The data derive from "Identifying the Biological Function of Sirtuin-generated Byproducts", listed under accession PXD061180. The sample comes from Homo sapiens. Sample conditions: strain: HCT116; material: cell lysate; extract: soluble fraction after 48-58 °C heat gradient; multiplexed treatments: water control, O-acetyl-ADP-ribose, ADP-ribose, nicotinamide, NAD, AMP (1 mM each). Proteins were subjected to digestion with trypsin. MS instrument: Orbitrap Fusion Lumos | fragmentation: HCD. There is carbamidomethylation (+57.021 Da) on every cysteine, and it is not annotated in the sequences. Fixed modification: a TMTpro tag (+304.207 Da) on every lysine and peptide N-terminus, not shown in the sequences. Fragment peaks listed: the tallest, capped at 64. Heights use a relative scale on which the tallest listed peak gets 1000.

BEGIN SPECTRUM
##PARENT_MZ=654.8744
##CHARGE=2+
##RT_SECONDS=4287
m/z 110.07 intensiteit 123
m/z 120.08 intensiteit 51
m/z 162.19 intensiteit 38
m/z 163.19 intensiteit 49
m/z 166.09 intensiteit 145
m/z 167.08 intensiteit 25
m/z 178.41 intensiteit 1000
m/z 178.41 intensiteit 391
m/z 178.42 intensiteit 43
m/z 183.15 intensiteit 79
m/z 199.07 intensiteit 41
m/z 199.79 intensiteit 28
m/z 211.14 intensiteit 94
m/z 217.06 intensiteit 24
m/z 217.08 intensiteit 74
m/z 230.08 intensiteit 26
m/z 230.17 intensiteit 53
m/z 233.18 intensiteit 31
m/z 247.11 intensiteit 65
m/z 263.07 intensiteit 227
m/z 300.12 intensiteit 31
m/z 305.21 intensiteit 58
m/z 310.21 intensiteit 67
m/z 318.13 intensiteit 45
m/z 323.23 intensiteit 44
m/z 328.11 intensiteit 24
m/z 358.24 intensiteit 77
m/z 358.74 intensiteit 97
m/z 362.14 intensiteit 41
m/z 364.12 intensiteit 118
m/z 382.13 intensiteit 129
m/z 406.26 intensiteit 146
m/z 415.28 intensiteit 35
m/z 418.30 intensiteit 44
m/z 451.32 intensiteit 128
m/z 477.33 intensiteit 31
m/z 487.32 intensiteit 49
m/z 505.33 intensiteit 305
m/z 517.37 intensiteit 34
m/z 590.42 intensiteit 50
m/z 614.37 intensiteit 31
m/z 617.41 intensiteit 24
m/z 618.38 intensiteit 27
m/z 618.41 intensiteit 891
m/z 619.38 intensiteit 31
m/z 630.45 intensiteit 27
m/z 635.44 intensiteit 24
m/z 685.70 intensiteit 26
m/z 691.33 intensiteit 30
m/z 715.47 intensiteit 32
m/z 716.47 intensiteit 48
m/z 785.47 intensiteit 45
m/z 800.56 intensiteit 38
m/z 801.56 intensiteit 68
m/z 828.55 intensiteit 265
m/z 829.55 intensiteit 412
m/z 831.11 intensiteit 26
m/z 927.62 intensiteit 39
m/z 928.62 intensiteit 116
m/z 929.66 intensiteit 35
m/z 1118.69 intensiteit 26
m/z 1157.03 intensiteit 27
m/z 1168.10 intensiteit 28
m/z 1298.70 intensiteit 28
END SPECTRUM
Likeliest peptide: TVLPLVM[Oxidation]DT
Confidence: secure, 99%
Mods: oxidation on M7
Elemental formula: C52[13C]7H102N10[15N]2O18S
Monoisotopic mass: 1307.7331 Da
Precursor mass error: +0.9 ppm
Share of listed intensity explained: 37%
Bond coverage: 6 of 8
Taxon: Homo sapiens
Observed mass: 1307.734 Da
Residues whose order the peaks leave open: M7-T9
Fragment annotation:
b3 618.41
b2 505.33
b5 828.55
b1 406.26
y3 382.13
y3-H2O 364.12
y2-H2O 217.08
internal VLP 310.21
intact tag 305.21
a3 590.42
b2-H2O 487.32
y3-CH4SO 318.13
internal VM[Oxidation]D 362.14
b6 927.62
a5 800.56
b4 715.47
a2 477.33
y6 691.33